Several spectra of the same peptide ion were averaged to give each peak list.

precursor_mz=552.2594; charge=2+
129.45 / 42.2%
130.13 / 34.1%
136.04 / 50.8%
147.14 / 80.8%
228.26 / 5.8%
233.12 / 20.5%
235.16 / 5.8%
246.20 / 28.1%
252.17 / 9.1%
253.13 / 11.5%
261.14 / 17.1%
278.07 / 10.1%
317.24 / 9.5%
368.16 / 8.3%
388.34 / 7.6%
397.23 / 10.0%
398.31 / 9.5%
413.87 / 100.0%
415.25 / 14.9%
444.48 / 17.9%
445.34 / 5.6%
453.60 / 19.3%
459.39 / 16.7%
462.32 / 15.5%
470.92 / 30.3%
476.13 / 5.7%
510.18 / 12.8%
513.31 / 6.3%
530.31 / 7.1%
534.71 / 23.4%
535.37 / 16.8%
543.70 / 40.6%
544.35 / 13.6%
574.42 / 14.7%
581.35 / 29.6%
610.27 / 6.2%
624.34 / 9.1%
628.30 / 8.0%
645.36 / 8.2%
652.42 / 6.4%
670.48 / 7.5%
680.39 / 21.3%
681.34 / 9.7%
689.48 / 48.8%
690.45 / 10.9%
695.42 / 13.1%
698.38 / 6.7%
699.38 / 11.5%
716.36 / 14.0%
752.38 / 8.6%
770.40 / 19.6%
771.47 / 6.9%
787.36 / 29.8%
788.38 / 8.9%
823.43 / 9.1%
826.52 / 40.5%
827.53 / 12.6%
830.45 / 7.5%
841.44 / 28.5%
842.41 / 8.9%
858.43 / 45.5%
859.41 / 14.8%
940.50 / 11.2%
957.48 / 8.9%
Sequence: YNHDDAAAVK
Confidence: confident
Modifications: none; Calculated mass: 1102.5043 Da; Bond coverage: 9 of 9; Order not fixed by the main ion series: none
Fragment annotation:
- 413.87: y8^2+
- 147.14: y1
- 689.48: y7
- 858.43: b8
- 543.70: precursor-H2O^2+
- 826.52: y8
- 130.13: y1-NH3
- 470.92: y9^2+
- 787.36: b7
- 841.44: b8-NH3
- 246.20: y2
- 770.40: b7-NH3
- 261.14: b2-NH3
- 459.39: y5
- 415.25: b3
- 859.41: b8 M+1
- 574.42: y6
- 716.36: b6
- 827.53: y8 M+1
- 699.38: b6-NH3
- 940.50: y9
- 690.45: y7 M+1
- 278.07: b2
- 397.23: b3-H2O
- 317.24: y3
- 957.48: b9
- 788.38: b7 M+1
- 842.41: b8-NH3 M+1
- 645.36: b5
- 628.30: b5-NH3
- 388.34: y4
- 830.45: a8
- 530.31: b4
- 771.47: b7-NH3 M+1
- 698.38: b6-H2O
- 513.31: b4-NH3
- 228.26: y2-H2O

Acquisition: Biological source: Zea mays. Fragment ions were generated by HCD. MS2 resolution: low (0.5 m/z tolerance).